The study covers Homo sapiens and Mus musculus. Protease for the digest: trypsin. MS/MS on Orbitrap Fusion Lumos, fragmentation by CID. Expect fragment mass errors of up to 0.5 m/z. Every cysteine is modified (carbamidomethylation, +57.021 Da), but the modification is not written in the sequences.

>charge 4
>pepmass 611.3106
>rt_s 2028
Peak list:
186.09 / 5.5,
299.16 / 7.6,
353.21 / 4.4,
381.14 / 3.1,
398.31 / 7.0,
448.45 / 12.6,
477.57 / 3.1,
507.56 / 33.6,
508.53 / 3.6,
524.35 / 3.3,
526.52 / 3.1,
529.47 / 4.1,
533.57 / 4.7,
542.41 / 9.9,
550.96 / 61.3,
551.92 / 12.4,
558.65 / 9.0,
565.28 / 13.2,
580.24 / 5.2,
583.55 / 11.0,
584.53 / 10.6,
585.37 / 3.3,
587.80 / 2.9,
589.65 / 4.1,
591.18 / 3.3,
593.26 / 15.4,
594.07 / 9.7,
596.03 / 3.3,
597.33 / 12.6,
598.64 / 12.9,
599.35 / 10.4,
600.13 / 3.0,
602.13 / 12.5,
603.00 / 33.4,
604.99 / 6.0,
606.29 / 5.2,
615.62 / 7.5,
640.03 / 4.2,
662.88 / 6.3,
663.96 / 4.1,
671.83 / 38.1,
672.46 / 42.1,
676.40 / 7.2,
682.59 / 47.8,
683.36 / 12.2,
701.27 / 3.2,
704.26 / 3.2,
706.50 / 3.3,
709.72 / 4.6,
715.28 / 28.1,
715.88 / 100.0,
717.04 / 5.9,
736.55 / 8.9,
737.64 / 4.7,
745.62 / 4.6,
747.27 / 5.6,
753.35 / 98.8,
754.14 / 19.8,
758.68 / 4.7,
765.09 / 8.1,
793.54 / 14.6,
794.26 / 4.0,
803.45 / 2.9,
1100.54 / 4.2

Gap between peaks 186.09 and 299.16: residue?
A residue mass of 113.08, that of leucine or isoleucine (L/I), matches the observed gap of 113.07.

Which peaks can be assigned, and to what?
186.09: b2
299.16: b3
381.14: b4-NH3
398.31: b4
448.45: y12+++
507.56: y9++
524.35: y4
526.52: b5
550.96: b11++
598.64: b12-H2O++ or b12-NH3++
671.83: y12++ or b13++
682.59: y19+++
715.28: b14++
736.55: y13++
753.35: y21+++
765.09: y14++
793.54: y15++

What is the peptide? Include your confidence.
ANLVKNGCGGEIESPASSFHVLR 0.99

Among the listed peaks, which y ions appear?
y4, y9, y12, y13, y14, y15, y19 and y21.

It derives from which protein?
Integrin beta-5 (ITGB5, P18084, Homo sapiens), residues 68 to 90.